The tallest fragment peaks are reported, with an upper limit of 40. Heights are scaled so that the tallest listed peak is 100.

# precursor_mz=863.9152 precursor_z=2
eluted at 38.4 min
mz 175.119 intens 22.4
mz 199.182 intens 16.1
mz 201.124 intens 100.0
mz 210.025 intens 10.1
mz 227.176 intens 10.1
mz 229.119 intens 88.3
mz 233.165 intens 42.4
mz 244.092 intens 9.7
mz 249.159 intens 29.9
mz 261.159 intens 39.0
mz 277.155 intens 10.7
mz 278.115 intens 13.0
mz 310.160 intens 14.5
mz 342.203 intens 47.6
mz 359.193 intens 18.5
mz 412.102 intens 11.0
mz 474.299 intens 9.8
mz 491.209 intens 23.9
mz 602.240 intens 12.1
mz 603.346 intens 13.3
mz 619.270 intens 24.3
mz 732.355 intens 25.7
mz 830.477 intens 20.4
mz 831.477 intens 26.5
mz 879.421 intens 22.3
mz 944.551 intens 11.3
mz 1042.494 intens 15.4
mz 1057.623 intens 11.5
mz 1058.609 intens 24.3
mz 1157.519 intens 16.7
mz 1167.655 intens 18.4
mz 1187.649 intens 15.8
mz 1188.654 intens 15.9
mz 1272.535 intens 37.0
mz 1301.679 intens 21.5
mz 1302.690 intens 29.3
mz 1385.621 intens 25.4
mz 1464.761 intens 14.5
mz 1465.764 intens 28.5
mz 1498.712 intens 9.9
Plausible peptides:
- DILLDDYFLQDDNK [high]
Molecular formula: C77H115N17O28; Monoisotopic mass: 1725.8097 Da; Explained intensity: 55%; Cleavages seen: 10 of 13; Order not fixed by the main ion series: D1-I2, N13-K14
Ions assigned: 199.18 (internal IL-CO), 201.12 (a2), 227.18 (internal IL), 229.12 (b2), 244.09 (internal QD), 261.16 (y2), 342.20 (b3), 491.21 (y4), 602.24 (y5-NH3), 619.27 (y5), 732.36 (y6), 879.42 (y7), 1042.49 (y8), 1157.52 (y9), 1272.54 (y10), 1385.62 (y11), 1498.71 (y12)

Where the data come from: Experimental condition: organism: Plasmodium falciparum; strain: NF54; extract: streptavidin pull-down of biotinylated proteins; method: nanoLC-MS/MS Orbitrap Exploris 480 DDA positive mode. The protease used was trypsin. Precursor fragmentation: HCD.